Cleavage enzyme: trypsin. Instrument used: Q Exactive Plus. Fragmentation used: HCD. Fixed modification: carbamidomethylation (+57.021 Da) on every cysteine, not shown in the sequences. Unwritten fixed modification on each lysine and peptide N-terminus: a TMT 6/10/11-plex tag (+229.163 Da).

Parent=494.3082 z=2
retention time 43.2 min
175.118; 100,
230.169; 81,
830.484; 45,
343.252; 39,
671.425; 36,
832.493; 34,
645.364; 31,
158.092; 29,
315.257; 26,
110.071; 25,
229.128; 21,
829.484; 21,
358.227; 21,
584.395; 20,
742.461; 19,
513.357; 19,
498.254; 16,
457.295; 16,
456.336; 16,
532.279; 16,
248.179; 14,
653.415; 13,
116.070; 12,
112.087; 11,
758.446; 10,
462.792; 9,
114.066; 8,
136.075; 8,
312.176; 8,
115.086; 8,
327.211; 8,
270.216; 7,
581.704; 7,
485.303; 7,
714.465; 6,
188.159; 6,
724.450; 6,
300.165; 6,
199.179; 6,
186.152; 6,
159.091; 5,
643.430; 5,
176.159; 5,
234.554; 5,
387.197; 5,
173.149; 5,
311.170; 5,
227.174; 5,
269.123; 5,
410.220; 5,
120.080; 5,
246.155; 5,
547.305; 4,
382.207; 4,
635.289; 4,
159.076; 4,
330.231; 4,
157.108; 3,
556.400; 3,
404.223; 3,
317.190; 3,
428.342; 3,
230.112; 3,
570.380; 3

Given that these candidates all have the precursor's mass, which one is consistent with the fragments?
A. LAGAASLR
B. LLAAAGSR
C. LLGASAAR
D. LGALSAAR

Option C: LLGASAAR.

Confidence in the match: 99%
Ions assigned: immonium R-NH3 (112.09), y1-H2O (157.11), y1-NH3 (158.09), AS internal (159.08), y1 (175.12), y2-NH3 (229.13), ASA internal (230.11), cleaved tag (230.17), y2 (246.16), y3-NH3 (300.17), a1 (315.26), y3 (317.19), b1 (343.25), y4-NH3 (387.20), y4 (404.22), a2 (428.34), b2 (456.34), p-H2O++ (485.30), b3 (513.36), y6 (532.28), a4 (556.40), b4 (584.40), a5 (643.43), y7 (645.36), b5-H2O (653.42), b5 (671.43), a6 (714.47), b6-H2O (724.45), b6 (742.46)